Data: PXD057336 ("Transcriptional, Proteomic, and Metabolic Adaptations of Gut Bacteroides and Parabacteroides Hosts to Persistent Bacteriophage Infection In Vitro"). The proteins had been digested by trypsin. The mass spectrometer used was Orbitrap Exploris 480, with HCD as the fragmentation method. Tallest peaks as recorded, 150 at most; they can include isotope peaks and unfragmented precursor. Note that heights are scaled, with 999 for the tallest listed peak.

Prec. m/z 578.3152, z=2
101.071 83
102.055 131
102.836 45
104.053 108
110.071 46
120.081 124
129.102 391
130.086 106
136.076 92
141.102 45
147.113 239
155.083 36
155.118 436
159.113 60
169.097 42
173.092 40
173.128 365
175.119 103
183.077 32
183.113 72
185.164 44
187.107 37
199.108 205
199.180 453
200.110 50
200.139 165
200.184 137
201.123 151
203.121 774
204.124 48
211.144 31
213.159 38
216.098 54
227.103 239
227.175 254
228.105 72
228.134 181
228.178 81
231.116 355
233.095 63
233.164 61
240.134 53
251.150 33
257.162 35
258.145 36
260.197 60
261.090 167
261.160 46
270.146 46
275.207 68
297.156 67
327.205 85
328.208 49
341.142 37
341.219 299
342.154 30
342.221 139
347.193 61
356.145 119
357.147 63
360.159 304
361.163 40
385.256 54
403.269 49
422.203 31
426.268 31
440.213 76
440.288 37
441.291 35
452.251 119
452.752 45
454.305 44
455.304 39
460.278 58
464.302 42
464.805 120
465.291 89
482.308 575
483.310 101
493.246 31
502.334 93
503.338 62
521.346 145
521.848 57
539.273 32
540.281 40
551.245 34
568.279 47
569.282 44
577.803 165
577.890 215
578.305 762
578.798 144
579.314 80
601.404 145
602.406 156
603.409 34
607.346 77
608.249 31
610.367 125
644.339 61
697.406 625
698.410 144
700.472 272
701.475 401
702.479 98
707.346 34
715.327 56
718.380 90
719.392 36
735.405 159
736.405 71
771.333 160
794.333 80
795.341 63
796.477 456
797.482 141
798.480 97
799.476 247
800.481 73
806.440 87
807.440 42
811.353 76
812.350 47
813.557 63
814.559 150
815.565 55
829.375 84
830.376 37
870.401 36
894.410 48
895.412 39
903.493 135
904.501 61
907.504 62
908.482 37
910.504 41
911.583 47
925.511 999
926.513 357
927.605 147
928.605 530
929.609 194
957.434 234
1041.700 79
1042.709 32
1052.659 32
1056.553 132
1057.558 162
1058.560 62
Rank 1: VMEVSQPPIR
Est. probability: 99%
Elemental formula: C50H86N14O15S | Backbone bonds with an ion: 8 of 9 | Source protein: Phenylalanine--tRNA ligase alpha subunit (pheS, A0A139L0I0) | Position in protein: 194-203 | Species: Bacteroides intestinalis | Measured neutral mass: 1154.616 Da
Explained peaks:
101.071 → immonium Q
102.055 → immonium E
104.053 → immonium M
175.119 → y1
203.121 → a2
204.124 → a2 M+1
231.116 → b2
360.159 → b3
361.163 → b3 M+1
385.256 → y3
464.302 → y4-18
482.308 → y4
483.310 → y4 M+1
610.367 → y5
697.406 → y6
698.410 → y6 M+1
907.504 → y8-18
908.482 → y8-17
925.511 → y8
926.513 → y8 M+1
1056.553 → y9
1057.558 → y9 M+1
1058.560 → y9 M+2
Probably co-isolated: ILNIVVVQKK, charge 2, m/z 577.39; its peaks: y1 147.113, b2 227.175, y2 275.207, b3 341.219, y3 403.269, b4 454.305, y4 502.334, y5 601.404, y6 700.472, y7 813.557, y8 927.605